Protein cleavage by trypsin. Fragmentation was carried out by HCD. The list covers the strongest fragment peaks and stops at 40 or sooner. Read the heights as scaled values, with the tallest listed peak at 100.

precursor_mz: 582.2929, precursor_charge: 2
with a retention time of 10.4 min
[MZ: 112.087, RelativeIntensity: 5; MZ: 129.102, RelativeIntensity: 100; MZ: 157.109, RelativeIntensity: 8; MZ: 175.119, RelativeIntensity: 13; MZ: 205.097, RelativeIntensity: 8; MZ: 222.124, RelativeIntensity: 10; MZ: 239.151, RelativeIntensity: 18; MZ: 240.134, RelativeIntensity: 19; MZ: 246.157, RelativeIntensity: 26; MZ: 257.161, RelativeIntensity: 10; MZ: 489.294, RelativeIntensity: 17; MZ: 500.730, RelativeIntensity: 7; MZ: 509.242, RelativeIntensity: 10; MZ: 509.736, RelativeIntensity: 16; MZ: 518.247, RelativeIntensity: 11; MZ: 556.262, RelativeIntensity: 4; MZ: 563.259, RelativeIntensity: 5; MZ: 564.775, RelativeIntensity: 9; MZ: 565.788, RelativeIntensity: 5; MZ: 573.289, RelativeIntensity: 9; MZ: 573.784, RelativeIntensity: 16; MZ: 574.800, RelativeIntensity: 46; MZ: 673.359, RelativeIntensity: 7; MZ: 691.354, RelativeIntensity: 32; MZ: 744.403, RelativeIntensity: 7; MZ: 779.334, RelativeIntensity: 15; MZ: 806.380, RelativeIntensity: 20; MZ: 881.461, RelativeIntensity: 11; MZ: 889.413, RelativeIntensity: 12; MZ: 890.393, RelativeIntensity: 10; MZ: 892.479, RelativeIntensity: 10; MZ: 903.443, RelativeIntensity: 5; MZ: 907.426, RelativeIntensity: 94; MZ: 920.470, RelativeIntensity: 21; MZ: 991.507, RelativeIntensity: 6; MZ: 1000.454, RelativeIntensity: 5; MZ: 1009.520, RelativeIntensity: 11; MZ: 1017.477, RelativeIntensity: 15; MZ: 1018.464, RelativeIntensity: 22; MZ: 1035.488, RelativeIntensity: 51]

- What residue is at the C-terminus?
  Lysine (K)

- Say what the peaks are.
  y3 +RWK (489.294), y5 +SD (691.354), y6 +D (806.380), y7 +T (907.426), y8 +Q (1035.488), y8(2+) (518.247), b2 +KQ (257.161), b8 (1017.477), b8(2+) (509.242), y1-H2O (129.102), y7-H2O (889.413), y8-NH3 (1018.464), y8-NH3(2+) (509.736), b2-H2O (239.151), b2-NH3 (240.134), b8-NH3 (1000.454), b8-NH3(2+) (500.730), precursor-H2O(2+) (573.289), precursor-NH3(2+) (573.784), Imm-R-NH3 (112.087)

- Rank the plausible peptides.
    KQTDSDRWK | secure

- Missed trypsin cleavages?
  2: after K1 and R7.